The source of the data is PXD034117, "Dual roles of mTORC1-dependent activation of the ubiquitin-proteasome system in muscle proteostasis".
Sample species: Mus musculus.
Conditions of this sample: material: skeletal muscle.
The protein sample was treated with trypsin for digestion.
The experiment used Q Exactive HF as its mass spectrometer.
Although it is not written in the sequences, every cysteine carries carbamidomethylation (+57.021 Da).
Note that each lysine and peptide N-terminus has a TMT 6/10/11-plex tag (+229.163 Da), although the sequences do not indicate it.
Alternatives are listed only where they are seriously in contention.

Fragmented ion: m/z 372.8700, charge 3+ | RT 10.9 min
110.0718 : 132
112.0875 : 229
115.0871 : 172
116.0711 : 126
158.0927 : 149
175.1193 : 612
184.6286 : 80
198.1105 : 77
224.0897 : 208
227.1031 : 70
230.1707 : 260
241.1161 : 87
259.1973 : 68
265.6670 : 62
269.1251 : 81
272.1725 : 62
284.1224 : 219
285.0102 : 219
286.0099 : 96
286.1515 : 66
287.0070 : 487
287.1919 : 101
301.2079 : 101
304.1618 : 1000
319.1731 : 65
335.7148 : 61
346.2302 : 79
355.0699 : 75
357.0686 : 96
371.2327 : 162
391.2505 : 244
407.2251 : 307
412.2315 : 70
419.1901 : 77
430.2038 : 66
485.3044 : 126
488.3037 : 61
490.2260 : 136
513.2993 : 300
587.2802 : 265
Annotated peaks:
175.1193 → y1 +R
304.1618 → y2 +E
419.1901 → y3 +D
490.2260 → y4 +A
587.2802 → y5 +P
287.1919 → b1 +G
265.6670 → b3++ +SR
407.2251 → b6++ +PAD
158.0927 → y1-NH3
286.1515 → y2-H2O
513.2993 → b3-NH3
259.1973 → a1
346.2302 → a2
284.1224 → internal-PAD
412.2315 → internal-SRPA
112.0875 → immonium R-NH3
230.1707 → tag ion
Putative peptide: GSRPADER (confidence 99%)
Modifications: only the fixed ones
Error: -0.4 ppm
Share of listed intensity explained: 58%
Bond coverage: 6 of 7
Organism: Mus musculus
Observed mass: 1115.588 Da
Residues the ladder does not order: S2-R3